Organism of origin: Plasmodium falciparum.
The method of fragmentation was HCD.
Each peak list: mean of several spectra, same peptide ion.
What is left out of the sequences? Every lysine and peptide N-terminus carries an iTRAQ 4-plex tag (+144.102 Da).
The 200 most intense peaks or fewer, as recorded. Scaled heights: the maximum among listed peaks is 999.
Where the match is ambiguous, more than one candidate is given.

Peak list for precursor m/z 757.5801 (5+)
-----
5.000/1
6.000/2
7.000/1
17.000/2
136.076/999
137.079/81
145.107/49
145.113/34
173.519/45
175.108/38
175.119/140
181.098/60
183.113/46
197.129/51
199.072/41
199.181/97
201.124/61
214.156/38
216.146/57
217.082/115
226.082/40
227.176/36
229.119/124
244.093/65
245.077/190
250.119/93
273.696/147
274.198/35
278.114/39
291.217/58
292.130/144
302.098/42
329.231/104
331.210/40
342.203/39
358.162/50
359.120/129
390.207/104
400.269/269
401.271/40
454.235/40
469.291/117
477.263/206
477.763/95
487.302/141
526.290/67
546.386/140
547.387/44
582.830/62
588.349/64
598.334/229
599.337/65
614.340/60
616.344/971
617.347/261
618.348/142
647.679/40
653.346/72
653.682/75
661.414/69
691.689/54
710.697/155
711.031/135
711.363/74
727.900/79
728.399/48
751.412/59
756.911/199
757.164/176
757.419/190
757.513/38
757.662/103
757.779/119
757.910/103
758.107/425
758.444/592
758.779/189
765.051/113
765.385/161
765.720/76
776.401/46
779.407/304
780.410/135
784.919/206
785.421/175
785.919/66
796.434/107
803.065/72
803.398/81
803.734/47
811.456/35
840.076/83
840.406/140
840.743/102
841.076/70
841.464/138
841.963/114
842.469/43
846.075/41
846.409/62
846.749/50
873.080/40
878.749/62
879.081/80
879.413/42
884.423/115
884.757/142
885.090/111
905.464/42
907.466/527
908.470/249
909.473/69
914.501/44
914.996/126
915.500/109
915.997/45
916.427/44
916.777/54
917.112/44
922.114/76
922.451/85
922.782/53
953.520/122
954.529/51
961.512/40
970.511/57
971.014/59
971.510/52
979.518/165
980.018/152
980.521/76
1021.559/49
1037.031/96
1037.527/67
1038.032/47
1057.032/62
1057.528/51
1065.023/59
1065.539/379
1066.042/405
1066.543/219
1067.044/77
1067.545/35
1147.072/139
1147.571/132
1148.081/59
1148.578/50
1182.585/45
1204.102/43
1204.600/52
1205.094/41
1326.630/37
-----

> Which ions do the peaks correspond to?
m/z 175.119: y1 +R
m/z 546.386: y3 +VK
m/z 273.696: y3++
m/z 661.414: y4 +D
m/z 331.210: y4++
m/z 953.520: y6 +YE
m/z 477.263: y6++
m/z 1182.585: y8 +ND
m/z 727.900: y9++ +K
m/z 784.919: y10++ +N
m/z 841.464: y11++ +I
m/z 914.996: y12++ +F
m/z 979.518: y13++ +E
m/z 653.346: y13+++
m/z 1037.031: y14++ +D
m/z 691.689: y14+++
m/z 1065.539: y15++ +G
m/z 710.697: y15+++
m/z 1147.072: y16++ +Y
m/z 765.051: y16+++
m/z 1204.102: y17++ +N
m/z 803.065: y17+++
m/z 846.075: y18+++ +E
m/z 884.423: y19+++ +D
m/z 922.114: y20+++ +L
m/z 216.146: b1 +A
m/z 329.231: b2 +L
m/z 400.269: b3 +A
m/z 487.302: b4 +S
m/z 616.344: b5 +E
m/z 779.407: b6 +Y
m/z 907.466: b7 +Q
m/z 776.401: y10-NH3++
m/z 970.511: y13-H2O++
m/z 1057.032: y15-NH3++
m/z 469.291: b4-H2O
m/z 598.334: b5-H2O
m/z 588.349: a5
m/z 751.412: a6
m/z 199.072: internal-SE-H2O
m/z 199.181: internal-IL-CO
m/z 201.124: internal-LD-CO
m/z 217.082: internal-SE
m/z 226.082: internal-EN-H2O
m/z 227.176: internal-IL
m/z 229.119: internal-LD
m/z 244.093: internal-EN
m/z 245.077: internal-DE
m/z 250.119: internal-NY-CO
m/z 278.114: internal-NY
m/z 292.130: internal-YQ
m/z 302.098: internal-GDE
m/z 342.203: internal-ILD
m/z 358.162: internal-LDE
m/z 359.120: internal-DEN
m/z 390.207: internal-EFI
m/z 136.076: imm. Y
m/z 145.107: whole tag
m/z 137.079: imm. Y 13C
m/z 274.198: y3++ 13C
m/z 401.271: b3 13C
m/z 477.763: y6++ 13C
m/z 547.387: y3 13C
m/z 599.337: b5-H2O 13C
m/z 617.347: b5 13C
m/z 618.348: b5 13C2
m/z 653.682: y13+++ 13C
m/z 711.031: y15+++ 13C
m/z 711.363: y15+++ 13C2
m/z 728.399: y9++ 13C
m/z 765.385: y16+++ 13C
m/z 765.720: y16+++ 13C2
m/z 780.410: b6 13C
m/z 785.421: y10++ 13C
m/z 785.919: y10++ 13C2
m/z 803.398: y17+++ 13C
m/z 803.734: y17+++ 13C2
m/z 841.963: y11++ 13C
m/z 842.469: y11++ 13C2
m/z 846.409: y18+++ 13C
m/z 846.749: y18+++ 13C2
m/z 884.757: y19+++ 13C
m/z 885.090: y19+++ 13C2
m/z 908.470: b7 13C
m/z 909.473: b7 13C2
m/z 915.500: y12++ 13C
m/z 915.997: y12++ 13C2
m/z 922.451: y20+++ 13C
m/z 922.782: y20+++ 13C2
m/z 954.529: y6 13C
m/z 971.014: y13-H2O++ 13C
m/z 971.510: y13-H2O++ 13C2
m/z 980.018: y13++ 13C
m/z 980.521: y13++ 13C2
m/z 1037.527: y14++ 13C
m/z 1038.032: y14++ 13C2
m/z 1057.528: y15-NH3++ 13C
m/z 1066.042: y15++ 13C
m/z 1066.543: y15++ 13C2
m/z 1067.044: y15++ 13C3
m/z 1147.571: y16++ 13C
m/z 1148.081: y16++ 13C2
m/z 1148.578: y16++ 13C3
m/z 1204.600: y17++ 13C
m/z 1205.094: y17++ 13C2

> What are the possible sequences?
ALASEYQILDENYGDEFINKNDYEDVKR
Certainty: secure
Alternative assignments: n/a

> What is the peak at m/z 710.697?
m/z 710.697 is labelled y15+++, which refers to the last 15 residues (GDEFINKNDYEDVKR), charge 3+.

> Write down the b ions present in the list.
b1, b2, b3, b4, b5, b6 and b7.